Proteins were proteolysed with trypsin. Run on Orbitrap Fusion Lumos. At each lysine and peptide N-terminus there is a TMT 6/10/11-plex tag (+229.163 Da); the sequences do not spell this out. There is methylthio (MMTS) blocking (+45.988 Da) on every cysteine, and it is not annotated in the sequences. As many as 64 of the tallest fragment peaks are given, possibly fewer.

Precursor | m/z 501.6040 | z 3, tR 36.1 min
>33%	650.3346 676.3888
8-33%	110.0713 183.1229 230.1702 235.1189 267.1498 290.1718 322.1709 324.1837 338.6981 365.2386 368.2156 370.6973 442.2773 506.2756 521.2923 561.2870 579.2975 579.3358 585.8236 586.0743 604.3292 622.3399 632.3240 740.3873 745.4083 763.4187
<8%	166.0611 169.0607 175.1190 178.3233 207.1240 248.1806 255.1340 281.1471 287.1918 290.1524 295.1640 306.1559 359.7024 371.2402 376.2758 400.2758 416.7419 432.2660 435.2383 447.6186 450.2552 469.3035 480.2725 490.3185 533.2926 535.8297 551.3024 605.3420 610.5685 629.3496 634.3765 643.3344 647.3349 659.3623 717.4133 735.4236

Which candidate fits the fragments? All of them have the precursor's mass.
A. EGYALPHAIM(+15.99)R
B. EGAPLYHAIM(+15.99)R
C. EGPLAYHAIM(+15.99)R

A, which is EGYALPHAIM(+15.99)R.

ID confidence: 0.99
Peak labels: 110.0713 is imm(H), 175.1190 is y1, 230.1702 is cleaved tag, 290.1718 is y5-CH4SO(2+), 306.1559 is internal-PHA, 322.1709 is y5(2+), 338.6981 is y6-CH4SO(2+), 370.6973 is y6(2+), 371.2402 is y3-CH4SO, 435.2383 is y3, 442.2773 is y4-CH4SO, 480.2725 is prec-CH4SO(3+), 506.2756 is y4, 551.3024 is a3, 561.2870 is b3-H2O, 579.2975 is b3, 579.3358 is y5-CH4SO, 622.3399 is a4, 632.3240 is b4-H2O, 643.3344 is y5, 650.3346 is b4, 676.3888 is y6-CH4SO, 735.4236 is a5, 740.3873 is y6, 745.4083 is b5-H2O, 763.4187 is b5